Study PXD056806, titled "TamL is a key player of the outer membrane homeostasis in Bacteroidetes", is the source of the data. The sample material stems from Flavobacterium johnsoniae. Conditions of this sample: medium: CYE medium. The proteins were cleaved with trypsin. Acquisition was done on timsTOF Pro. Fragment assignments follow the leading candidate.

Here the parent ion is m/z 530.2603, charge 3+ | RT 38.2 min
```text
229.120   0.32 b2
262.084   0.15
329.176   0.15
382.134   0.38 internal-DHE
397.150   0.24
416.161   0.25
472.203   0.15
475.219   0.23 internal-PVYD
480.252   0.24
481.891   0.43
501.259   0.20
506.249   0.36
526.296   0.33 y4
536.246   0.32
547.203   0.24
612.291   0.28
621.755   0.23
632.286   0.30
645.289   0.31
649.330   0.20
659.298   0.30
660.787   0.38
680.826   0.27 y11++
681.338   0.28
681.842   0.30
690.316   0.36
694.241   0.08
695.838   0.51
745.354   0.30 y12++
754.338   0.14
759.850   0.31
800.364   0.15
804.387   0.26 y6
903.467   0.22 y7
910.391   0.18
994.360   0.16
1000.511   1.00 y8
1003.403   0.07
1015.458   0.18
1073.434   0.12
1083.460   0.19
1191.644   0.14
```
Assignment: VEVTC(cam)PVYDHEIK
Posterior probability: 0.99
Could also be: n/a
Modified residues: carbamidomethylation on C5 | Calculated monoisotopic mass: 1587.7603 Da | Precursor mass error: -0.8 ppm | Intensity explained: 29% | Bonds covered: 6 of 12 | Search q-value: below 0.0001 | From protein: Polyphosphate kinase (ppk, A0A1M5IBI1) | Protein's organism: Flavobacterium johnsoniae | Residues the ladder does not order: V3-C5, Y8-D9, H10-K13